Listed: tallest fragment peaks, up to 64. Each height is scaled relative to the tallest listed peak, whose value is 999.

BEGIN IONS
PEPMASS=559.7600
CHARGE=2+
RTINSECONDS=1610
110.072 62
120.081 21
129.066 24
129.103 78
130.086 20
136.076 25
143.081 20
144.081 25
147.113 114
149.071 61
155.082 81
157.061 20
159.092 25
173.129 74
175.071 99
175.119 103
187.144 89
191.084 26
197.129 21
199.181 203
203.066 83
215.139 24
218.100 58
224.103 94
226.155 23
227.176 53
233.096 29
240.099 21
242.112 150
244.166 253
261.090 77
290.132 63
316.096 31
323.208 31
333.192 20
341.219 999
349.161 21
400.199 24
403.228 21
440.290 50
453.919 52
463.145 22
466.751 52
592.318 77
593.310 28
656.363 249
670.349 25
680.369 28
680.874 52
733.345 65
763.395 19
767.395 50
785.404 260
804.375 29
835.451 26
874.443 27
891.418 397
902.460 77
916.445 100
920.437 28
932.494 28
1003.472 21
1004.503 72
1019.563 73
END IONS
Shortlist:
- N(+0.98)SMESEVPPK (prob. 99%)
Mods: deamidation on N1
Error: +8.3 ppm
Backbone bonds with an ion: 8 of 9
Protein: Beta-1,3-galactosyl-O-glycosyl-glycoprotein beta-1,6-N-acetylglucosaminyltransferase 3 (GCNT3, O95395)
Taxon: Homo sapiens
Observed mass: 1117.505 Da
Assignments: 129.103 is y1-H2O, 130.086 is y1-NH3, 147.113 is y1, 175.071 is a2, 197.129 is internal-VP, 203.066 is b2, 226.155 is y2-H2O, 233.096 is internal-ME-CO, 244.166 is y2, 261.090 is internal-ME, 316.096 is b3-H2O, 323.208 is y3-H2O, 341.219 is y3, 440.290 is y4, 463.145 is b4, 656.363 is y6, 767.395 is y7-H2O, 785.404 is y7, 916.445 is y8, 1003.472 is y9

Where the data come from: The sample under study is from Homo sapiens. Proteolysis: trypsin. Fragmented using HCD.